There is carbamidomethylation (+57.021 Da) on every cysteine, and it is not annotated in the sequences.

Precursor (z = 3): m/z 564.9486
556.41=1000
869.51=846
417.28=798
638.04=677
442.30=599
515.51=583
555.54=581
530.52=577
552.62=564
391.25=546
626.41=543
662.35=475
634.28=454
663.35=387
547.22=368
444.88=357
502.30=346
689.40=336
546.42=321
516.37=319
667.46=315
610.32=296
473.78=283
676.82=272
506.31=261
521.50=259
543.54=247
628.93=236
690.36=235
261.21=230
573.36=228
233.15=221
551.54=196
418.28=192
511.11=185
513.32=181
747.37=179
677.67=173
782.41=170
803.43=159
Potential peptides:
  KVLTPEMM(ox)LAGDSER (confidence 55%)
  KVLTPEM(ox)MLAGDSER (confidence 40%)
Same sequence; the site is what is uncertain.
Protein: Uncharacterized protein (CHLRE_11g477850v5, A0A2K3D8G2)
Species: Chlamydomonas reinhardtii
Neutral mass: 1691.824 Da
Fragment assignments, taking the likeliest candidate:
y3: 391.25
b4: 442.30
b8^2: 473.78
y4: 506.31
y9^2: 513.32
b9-18^2 or b5-18: 521.50
b9^2: 530.52
y11^2: 626.41
y6: 634.28
y12^2: 676.82
y7: 747.37

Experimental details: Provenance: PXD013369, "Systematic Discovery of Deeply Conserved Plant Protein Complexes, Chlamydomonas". The sample was obtained from Chlamydomonas reinhardtii. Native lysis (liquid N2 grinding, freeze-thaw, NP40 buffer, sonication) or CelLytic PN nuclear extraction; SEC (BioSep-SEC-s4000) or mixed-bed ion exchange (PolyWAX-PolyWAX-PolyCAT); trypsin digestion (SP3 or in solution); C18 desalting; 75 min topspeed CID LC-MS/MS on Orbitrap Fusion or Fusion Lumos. The sample: run type: fraction series; strain: UTEX 2337 (cell wall-less); material: whole cells; extract: nuclear extract (CelLytic PN kit); method: size exclusion fractionation (BioSep-SEC-s4000), Orbitrap Fusion; fraction: 27. Enzyme used for proteolysis: trypsin. Low-resolution MS/MS; allow 0.5 m/z on fragment masses.